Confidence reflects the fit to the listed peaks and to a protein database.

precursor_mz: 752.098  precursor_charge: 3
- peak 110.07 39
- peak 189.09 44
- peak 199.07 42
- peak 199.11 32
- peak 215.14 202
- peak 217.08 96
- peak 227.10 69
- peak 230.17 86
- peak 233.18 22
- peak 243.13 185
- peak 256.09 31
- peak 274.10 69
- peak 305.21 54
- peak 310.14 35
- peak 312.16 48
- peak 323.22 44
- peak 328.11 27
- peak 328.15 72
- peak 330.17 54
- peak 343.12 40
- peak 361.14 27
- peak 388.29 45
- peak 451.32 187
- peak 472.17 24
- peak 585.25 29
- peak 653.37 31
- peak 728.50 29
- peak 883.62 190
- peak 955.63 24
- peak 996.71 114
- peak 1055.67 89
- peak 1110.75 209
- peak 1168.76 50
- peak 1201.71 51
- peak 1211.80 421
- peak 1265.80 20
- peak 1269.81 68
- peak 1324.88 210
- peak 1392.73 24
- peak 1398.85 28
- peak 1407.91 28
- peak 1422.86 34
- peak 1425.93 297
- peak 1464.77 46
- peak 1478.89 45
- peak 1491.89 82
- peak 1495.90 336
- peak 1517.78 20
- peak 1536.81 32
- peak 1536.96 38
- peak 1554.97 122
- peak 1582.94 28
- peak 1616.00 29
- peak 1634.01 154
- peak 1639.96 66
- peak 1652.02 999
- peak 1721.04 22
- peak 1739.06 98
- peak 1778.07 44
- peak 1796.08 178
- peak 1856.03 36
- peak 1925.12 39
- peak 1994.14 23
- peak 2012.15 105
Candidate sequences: {"LESEGSPETLTNLK[+304.2071]K[+304.2071]": 0.99}
PTMs: a TMTpro tag on K14 and a TMTpro tag on K15 | Molecular formula: C86[13C]14H170N20[15N]4O33 | Calculated monoisotopic mass: 2253.2713 Da | Share of listed intensity explained: 75%
Peak annotations: y(1) (451.32); y(2) (883.62); y(3) (996.71); y(4) (1110.75); y(5) (1211.80); y(6) (1324.88); y(7) (1425.93); y(8) (1554.97); y(9) (1652.02); y(10) (1739.06); y(11) (1796.08); y(12) (1925.12); y(13) (2012.15); b(2) (243.13); b(3) (330.17); y(7)-H2O (1407.91); y(8)-H2O (1536.96); y(9)-H2O (1634.01); y(10)-H2O (1721.04); y(11)-H2O (1778.07); y(13)-H2O (1994.14); b(3)-H2O (312.16); b(6)-H2O (585.25); a(2) (215.14); internal ES-CO (189.09); internal ES-H2O (199.07); internal PE-CO (199.11); internal ES (217.08); internal PE (227.10); internal SEG-H2O (256.09); internal SEG (274.10); internal PET-H2O (310.14); internal PET (328.15); internal SEGS (361.14); whole tag (305.21)

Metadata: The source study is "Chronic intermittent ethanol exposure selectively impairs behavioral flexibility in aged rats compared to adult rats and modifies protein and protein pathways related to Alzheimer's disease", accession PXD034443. Derived from Rattus norvegicus. Sample details: material: hippocampus; time: young adult (8 weeks old at start); tmt mix: ethanol gavage and water gavage rats; fraction: 21. Digestion: trypsin. Note that the instrument was Q Exactive HF.